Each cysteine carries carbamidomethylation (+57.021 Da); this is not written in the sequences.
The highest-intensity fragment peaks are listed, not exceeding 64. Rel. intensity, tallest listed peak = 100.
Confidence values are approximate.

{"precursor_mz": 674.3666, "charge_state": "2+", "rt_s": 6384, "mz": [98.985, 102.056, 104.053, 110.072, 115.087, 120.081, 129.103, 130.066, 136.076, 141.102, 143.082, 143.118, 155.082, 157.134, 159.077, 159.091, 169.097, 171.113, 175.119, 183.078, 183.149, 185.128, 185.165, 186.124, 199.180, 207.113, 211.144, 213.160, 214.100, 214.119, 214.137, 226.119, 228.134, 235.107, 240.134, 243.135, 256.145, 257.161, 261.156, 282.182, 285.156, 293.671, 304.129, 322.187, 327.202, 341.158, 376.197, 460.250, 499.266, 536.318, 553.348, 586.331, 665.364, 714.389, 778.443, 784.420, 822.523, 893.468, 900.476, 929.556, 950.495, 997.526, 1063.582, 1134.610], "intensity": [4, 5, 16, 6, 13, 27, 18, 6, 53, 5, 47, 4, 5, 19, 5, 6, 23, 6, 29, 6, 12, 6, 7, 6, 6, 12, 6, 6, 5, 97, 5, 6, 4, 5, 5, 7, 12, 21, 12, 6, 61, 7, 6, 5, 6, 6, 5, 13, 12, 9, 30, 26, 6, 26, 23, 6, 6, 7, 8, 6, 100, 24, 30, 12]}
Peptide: AAAAIGDLETLFR, probability 99%
PTMs: none
Elemental formula: C60H98N16O19
Backbone bonds with an ion: 10 of 12
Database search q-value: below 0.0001
Protein match: Putative chromosome segregation SMC protein (Pden_1524, A1B280)
Residues: 503-515
Fragment annotation:
- y1, 175.119
- y2, 322.187
- y4, 536.318
- y5, 665.364
- y6, 778.443
- y7, 893.468
- y8, 950.495
- y9, 1063.582
- y10, 1134.610
- b2, 143.082
- b3, 214.119
- b4, 285.156
- a2, 115.087
- a3, 186.124
- a4, 257.161
- internal IG-CO, 143.118
- internal AI-CO, 157.134
- internal IG, 171.113
- internal AI, 185.128
- internal LE, 243.135
- internal AAAI, 327.202
- immonium E, 102.056
- immonium F, 120.081

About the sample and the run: The sample is from Paracoccus denitrificans PD1222. The sample: strain: PD1222; material: cells; time: mid-exponential phase; extract: SDS lysate, tryptic peptides (SP3). Proteolytic enzyme: trypsin. Analysis was carried out on Q Exactive.